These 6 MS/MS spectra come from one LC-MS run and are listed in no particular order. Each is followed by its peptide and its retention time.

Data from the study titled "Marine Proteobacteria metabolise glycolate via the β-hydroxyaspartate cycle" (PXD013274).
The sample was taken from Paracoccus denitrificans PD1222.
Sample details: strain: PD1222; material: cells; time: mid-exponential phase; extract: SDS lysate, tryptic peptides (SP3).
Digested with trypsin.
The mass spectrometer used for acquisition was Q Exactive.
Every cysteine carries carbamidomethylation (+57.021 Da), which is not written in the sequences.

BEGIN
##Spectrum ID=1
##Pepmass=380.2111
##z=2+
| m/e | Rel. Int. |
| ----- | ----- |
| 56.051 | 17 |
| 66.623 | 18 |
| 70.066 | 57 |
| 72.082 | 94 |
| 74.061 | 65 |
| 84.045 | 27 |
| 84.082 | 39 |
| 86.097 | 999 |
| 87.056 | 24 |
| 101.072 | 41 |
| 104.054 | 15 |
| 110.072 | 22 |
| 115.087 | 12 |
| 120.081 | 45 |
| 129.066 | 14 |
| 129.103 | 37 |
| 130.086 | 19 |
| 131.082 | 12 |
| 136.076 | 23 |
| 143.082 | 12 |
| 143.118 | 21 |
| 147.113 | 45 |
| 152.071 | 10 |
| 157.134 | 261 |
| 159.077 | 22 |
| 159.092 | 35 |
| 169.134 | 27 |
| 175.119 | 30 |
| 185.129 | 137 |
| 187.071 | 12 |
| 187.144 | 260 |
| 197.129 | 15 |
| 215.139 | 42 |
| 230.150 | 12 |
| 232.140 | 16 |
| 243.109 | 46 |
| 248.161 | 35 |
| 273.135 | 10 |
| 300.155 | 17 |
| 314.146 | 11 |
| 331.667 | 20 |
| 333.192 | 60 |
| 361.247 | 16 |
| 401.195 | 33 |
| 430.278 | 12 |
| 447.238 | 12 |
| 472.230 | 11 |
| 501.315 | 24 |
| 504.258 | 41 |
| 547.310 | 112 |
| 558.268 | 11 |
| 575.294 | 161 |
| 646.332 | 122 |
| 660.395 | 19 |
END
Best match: LAAGNWK, 99%
Fragment matches: y1 +K 147.113, y2 +W 333.192, y3 +N 447.238, y4 +G 504.258, y5 +A 575.294, y6 +A 646.332, b2 +LA 185.129, y1-H2O 129.103, y1-NH3 130.086, y5-NH3 558.268, a2 157.134, int AG-CO 101.072, int AA-CO 115.087, int AG 129.066, int AA 143.082, int AGN 243.109, int AAGN 314.146, imm(K-NH3) 84.082, imm(L/I) 86.097, imm(N) 87.056, imm(W) 159.092
Eluted at 24.2 min

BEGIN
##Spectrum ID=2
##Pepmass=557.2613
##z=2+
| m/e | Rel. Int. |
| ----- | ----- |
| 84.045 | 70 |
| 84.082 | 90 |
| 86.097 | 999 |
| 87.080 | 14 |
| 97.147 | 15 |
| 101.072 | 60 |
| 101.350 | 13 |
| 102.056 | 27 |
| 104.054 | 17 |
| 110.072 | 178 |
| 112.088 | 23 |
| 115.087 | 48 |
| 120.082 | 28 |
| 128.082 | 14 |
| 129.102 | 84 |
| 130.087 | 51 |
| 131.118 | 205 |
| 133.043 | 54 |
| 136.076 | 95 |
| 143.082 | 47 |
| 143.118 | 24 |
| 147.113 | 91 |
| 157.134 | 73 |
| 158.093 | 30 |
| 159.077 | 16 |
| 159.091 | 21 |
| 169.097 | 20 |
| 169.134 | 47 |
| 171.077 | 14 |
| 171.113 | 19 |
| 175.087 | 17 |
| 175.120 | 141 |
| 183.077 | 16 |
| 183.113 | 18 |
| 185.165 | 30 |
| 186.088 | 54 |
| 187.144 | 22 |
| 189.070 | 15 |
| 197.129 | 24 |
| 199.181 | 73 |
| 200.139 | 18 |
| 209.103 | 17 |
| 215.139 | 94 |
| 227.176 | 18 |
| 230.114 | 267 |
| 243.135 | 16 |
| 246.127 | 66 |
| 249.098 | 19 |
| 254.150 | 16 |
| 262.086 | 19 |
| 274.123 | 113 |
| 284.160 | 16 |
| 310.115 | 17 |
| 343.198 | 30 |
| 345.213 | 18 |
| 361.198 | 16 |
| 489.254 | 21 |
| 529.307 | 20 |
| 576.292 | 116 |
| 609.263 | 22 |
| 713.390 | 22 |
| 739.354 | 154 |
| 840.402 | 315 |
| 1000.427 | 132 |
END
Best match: ICTYSQWR, 99%
Fragment matches: y1 +R 175.120, y2 +W 361.198, y3 +Q 489.254, y4 +S 576.292, y5 +Y 739.354, y6 +T 840.402, y7 +C 1000.427, b2 +IC 274.123, y1-NH3 158.093, a2 246.127, int CT 262.086, imm(Q-NH3) 84.045, imm(L/I) 86.097, imm(Q) 101.072, imm(R-NH3) 112.088, imm(C(cam)) 133.043, imm(Y) 136.076, imm(W) 159.091
Eluted at 36.5 min

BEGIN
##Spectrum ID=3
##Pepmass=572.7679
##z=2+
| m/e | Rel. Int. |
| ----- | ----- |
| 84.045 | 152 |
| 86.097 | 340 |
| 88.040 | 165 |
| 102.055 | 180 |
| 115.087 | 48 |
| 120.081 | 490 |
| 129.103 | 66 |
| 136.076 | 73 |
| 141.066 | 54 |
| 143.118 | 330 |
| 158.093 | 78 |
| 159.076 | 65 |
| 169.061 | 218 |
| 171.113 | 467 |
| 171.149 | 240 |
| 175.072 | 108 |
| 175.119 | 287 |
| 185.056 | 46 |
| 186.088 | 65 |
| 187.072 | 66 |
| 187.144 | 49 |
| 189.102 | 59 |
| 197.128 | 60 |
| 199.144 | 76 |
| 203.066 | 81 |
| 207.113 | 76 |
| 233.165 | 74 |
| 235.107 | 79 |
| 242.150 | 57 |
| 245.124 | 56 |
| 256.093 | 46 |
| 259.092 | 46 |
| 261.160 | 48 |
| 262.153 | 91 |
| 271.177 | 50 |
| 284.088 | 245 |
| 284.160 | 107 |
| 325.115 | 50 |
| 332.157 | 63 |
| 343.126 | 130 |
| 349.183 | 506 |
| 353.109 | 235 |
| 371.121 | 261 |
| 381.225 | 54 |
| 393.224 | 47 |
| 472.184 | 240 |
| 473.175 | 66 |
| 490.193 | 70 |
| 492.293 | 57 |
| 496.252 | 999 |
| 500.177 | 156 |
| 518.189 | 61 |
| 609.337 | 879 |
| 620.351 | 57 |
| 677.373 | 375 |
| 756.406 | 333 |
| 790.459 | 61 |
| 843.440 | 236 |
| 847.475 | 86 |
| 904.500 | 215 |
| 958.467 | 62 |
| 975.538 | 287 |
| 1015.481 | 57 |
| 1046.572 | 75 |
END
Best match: EGDSFLFSSR, 99%
Fragment matches: y1 +R 175.119, y2 +S 262.153, y3 +S 349.183, y4 +F 496.252, y5 +L 609.337, y6 +F 756.406, y7 +S 843.440, y8 +D 958.467, y9 +G 1015.481, b2 +EG 187.072, y1-NH3 158.093, y2-NH3 245.124, y3-NH3 332.157, b2-H2O 169.061, b3-H2O 284.088, b4-H2O 371.121, b5-H2O 518.189, a1 102.055, a2 159.076, int SS 175.072, int DS-H2O 185.056, int DS 203.066, int SF-CO 207.113, int FL-CO 233.165, int SF 235.107, int FL 261.160, imm(E-H2O) 84.045, imm(L/I) 86.097, imm(D) 88.040, imm(F) 120.081
Likely interfering peptide: VAAGGLGQVFAR, 2+, precursor 573.33. Ions: b2 171.113, b3 242.150, y3 393.224, y4 492.293, y5 620.351, y6 677.373, y7 790.459, y8 847.475, y9 904.500, y10 975.538, y11 1046.572
Eluted at 60.4 min

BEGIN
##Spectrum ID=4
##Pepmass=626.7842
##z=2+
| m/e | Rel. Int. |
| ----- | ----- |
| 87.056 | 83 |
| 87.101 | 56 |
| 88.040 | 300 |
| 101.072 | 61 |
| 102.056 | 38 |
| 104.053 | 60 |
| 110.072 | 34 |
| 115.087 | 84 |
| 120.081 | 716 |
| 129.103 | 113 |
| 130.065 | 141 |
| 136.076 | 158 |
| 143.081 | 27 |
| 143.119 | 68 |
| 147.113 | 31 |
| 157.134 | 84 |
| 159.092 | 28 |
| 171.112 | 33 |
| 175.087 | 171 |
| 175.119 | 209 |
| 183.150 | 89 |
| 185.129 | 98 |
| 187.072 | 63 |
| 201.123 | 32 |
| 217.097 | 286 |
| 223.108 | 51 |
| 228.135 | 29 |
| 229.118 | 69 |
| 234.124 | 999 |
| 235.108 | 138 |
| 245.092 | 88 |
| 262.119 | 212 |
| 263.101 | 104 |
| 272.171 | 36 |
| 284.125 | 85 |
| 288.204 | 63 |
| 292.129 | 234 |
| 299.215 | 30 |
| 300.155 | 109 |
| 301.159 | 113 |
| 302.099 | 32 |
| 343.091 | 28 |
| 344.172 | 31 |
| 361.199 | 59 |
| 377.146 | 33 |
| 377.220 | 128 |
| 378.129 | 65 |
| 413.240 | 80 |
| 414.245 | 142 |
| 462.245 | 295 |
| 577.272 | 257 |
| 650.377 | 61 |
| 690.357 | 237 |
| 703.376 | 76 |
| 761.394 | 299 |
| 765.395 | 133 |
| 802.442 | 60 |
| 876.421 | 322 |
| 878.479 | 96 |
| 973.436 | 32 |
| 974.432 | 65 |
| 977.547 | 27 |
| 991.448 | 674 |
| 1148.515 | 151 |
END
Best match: NFDDALDTWR, 99%
Fragment matches: y1 +R 175.119, y2 +W 361.199, y3 +T 462.245, y4 +D 577.272, y5 +L 690.357, y6 +A 761.394, y7 +D 876.421, y8 +D 991.448, b2 +NF 262.119, b3 +D 377.146, y2-NH3 344.172, y8-H2O 973.436, b2-NH3 245.092, a1 87.056, a2 234.124, int AL-CO 157.134, int AL 185.129, int DA 187.072, int LD-CO 201.123, int LD 229.118, int FD-CO 235.108, int FD 263.101, int DAL 300.155, int DDA 302.099, int FDD 378.129, imm(D) 88.040, imm(F) 120.081, imm(W) 159.092
Eluted at 72.2 min

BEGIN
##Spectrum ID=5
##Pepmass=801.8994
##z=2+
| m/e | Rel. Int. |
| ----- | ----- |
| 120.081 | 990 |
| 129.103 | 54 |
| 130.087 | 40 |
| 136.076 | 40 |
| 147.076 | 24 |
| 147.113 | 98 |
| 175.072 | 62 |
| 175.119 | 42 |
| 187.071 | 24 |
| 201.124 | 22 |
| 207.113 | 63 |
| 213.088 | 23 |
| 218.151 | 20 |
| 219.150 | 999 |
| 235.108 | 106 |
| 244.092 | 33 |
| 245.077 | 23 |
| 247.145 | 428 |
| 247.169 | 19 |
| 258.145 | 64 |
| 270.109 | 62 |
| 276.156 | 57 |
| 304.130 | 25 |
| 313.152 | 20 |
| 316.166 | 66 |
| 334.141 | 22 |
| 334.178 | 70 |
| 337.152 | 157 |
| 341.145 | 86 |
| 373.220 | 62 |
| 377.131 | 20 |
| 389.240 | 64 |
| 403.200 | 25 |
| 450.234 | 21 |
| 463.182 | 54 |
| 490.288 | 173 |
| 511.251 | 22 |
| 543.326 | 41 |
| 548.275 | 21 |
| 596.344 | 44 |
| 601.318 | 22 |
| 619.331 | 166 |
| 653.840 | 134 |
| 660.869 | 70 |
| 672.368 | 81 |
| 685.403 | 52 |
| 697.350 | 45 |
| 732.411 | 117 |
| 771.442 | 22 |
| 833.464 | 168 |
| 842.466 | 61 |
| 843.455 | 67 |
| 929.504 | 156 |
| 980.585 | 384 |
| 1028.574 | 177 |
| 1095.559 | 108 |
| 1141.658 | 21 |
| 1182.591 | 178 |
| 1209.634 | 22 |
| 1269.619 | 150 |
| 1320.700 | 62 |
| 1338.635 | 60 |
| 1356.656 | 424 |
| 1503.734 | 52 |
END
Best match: VFSSSDFTIETLEK, 99%
Fragment matches: y1 +K 147.113, y2 +E 276.156, y3 +L 389.240, y4 +T 490.288, y5 +E 619.331, y6 +I 732.411, y7 +T 833.464, y9 +DF 1095.559, y10 +S 1182.591, y11 +S 1269.619, y12 +S 1356.656, y13 +F 1503.734, b2 +VF 247.145, b3 +S 334.178, y1-H2O 129.103, y1-NH3 130.087, y2-H2O 258.145, y5-H2O 601.318, y12-H2O 1338.635, b3-H2O 316.166, b4-H2O 403.200, a2 219.150, int SS-CO 147.076, int SS 175.072, int FS-CO 207.113, int FS 235.108, int SSSD 377.131, imm(F) 120.081
Eluted at 83.5 min

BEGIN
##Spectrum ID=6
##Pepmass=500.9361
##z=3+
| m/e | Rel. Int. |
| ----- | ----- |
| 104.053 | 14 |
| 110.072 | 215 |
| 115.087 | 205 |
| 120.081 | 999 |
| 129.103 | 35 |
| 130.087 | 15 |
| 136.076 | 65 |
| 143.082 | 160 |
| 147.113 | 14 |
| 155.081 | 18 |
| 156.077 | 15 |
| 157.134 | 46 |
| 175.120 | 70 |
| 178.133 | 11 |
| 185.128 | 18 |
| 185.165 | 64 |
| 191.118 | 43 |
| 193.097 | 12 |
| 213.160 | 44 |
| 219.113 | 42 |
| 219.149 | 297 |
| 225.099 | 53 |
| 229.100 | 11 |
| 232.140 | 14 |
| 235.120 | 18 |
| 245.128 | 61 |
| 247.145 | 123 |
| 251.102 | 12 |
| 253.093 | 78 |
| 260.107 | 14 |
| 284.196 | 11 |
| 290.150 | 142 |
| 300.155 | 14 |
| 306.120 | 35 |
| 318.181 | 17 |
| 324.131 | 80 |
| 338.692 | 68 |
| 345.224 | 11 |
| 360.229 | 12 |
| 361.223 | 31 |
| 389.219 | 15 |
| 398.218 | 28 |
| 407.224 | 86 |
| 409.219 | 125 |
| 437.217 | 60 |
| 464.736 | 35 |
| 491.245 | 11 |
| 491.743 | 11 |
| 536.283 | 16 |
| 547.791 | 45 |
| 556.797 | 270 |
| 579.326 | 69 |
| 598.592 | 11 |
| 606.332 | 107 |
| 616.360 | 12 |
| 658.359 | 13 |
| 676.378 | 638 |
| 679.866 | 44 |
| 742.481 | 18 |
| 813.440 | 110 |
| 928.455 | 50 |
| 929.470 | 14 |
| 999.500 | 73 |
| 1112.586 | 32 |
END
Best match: AAFVLADHPGIFSR, 99%
Fragment matches: y1 +R 175.120, y3 +FS 409.219, y5 +GI 579.326, y6 +P 676.378, y6^2 338.692, y7 +H 813.440, y7^2 407.224, y8^2 +D 464.736, y9 +A 999.500, y10 +L 1112.586, y10^2 556.797, y11^2 +V 606.332, y12^2 +F 679.866, b2 +AA 143.082, b3 +F 290.150, b4 +V 389.219, y2-NH3 245.128, y7-H2O^2 398.218, y9-H2O^2 491.245, y9-NH3^2 491.743, y10-H2O^2 547.791, a2 115.087, a4 361.223, int PG 155.081, int LA-CO 157.134, int LA 185.128, int VL-CO 185.165, int AF-CO 191.118, int VL 213.160, int AF 219.113, int FV-CO 219.149, int DH-CO 225.099, int HP 235.120, int FV 247.145, int DH 253.093, int VLA 284.196, int LAD 300.155, int AFV 318.181, int ADH 324.131, int FVL 360.229, int LADH 437.217, imm(H) 110.072, imm(F) 120.081
Eluted at 74.5 min